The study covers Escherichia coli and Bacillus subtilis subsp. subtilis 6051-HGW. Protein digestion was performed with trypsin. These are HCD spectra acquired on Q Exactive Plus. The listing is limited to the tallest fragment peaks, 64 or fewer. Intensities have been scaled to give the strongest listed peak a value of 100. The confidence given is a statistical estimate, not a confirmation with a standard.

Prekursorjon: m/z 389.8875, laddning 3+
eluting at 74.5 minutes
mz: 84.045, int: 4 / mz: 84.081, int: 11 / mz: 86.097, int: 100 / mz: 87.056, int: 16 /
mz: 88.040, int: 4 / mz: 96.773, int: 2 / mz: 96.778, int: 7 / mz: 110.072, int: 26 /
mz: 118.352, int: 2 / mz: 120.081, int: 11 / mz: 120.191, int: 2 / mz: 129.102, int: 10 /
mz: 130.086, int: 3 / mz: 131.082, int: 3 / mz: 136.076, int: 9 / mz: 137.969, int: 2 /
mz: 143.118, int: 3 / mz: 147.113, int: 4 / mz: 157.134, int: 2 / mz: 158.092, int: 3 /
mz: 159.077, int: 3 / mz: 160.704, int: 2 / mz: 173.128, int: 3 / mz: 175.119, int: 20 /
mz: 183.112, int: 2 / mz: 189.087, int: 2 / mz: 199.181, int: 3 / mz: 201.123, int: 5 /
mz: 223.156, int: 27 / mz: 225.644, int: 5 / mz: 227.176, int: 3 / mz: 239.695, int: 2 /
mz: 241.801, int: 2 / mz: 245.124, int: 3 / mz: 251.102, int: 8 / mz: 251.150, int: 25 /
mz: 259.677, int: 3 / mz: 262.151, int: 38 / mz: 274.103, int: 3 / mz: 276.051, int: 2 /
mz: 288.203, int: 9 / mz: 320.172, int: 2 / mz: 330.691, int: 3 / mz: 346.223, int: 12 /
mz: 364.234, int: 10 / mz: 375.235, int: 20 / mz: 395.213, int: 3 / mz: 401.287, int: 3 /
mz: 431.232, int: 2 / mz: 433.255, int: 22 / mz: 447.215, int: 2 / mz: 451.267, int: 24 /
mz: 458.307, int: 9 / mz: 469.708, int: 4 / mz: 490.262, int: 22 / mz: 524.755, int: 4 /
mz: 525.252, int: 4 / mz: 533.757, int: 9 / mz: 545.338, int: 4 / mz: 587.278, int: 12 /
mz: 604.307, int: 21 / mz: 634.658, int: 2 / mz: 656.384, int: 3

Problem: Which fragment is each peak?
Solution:
  175.119 y1 +R
  262.151 y2 +S
  375.235 y3 +L
  490.262 y4 +D
  604.307 y5 +N
  251.150 b2 +HI
  364.234 b3 +I
  451.267 b4 +S
  158.092 y1-NH3
  245.124 y2-NH3
  587.278 y5-NH3
  346.223 b3-H2O
  433.255 b4-H2O
  330.691 b6-H2O++
  223.156 a2
  173.128 internal-IS-CO
  183.112 internal-IS-H2O
  199.181 internal-II-CO
  201.123 internal-IS
  227.176 internal-II
  86.097 immonium L/I
  87.056 immonium N
  88.040 immonium D
  110.072 immonium H

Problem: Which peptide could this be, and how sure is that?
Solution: HIISINDLSR (confident)

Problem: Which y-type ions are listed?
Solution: y1, y2, y3, y4 and y5.

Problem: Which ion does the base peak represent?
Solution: m/z 86.097 corresponds to immonium L/I, i.e. the immonium ion of leucine or isoleucine.

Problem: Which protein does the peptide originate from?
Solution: Aspartate carbamoyltransferase catalytic subunit (pyrB, P0A788, Escherichia coli), residues 9 to 18.